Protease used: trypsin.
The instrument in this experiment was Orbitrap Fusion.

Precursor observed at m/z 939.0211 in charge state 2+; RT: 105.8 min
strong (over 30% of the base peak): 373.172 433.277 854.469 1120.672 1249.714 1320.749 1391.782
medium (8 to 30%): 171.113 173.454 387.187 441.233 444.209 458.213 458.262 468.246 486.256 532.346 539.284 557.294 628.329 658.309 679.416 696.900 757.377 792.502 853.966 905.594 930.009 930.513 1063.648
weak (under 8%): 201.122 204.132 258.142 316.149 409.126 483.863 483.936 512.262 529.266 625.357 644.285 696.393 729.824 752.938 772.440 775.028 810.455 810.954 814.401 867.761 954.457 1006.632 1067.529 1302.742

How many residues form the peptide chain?
It contains 19 residues.

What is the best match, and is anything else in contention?
AVSDIAAEGGTILFVGTKK [99%]

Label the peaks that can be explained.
{"171.11": "b2", "258.14": "b3", "316.15": "SDI internal", "373.17": "b4", "387.19": "SDIA internal", "433.28": "y4", "458.26": "a5", "468.25": "b5-H2O", "486.26": "b5", "532.35": "y5", "539.28": "b6-H2O", "557.29": "b6", "625.36": "y12++", "628.33": "b7", "679.42": "y6", "696.39": "y14++", "752.94": "y15++", "757.38": "b8", "792.50": "y7", "810.46": "y16++", "810.95": "y16++ 13C", "814.40": "b9", "853.97": "y17++", "854.47": "y17++ 13C", "905.59": "y8", "930.01": "precursor-H2O++", "930.51": "precursor-NH3++", "954.46": "b11-H2O", "1006.63": "y9", "1063.65": "y10", "1067.53": "b12-H2O", "1120.67": "y11", "1249.71": "y12", "1302.74": "y13-H2O", "1320.75": "y13", "1391.78": "y14"}

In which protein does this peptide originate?
Small ribosomal subunit protein uS2 (rpsB, A0A3E2VI30, Enterocloster citroniae), residues 56 to 74; number of other genes with the same peptide: 1.